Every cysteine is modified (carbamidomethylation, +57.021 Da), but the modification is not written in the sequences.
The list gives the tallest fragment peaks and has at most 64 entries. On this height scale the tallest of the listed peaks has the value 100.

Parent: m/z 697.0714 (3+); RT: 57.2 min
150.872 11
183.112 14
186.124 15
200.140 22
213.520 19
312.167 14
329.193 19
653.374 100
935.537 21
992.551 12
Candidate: QVTVRPGFVIGPGKPNIPGR - 60%
Peak identities: y6 (653.374), a2 (200.140), y9 (935.537), y3 (329.193), internal GK (186.124), y3-NH3 (312.167), y10 (992.551)

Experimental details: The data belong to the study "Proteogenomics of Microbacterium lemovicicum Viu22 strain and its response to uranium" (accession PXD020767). Organism: Microbacterium sp. LEw-1055. Recorded for this sample: strain: Viu22. enzyme=trypsin. The mass spectrometer used for acquisition was Q Exactive HF.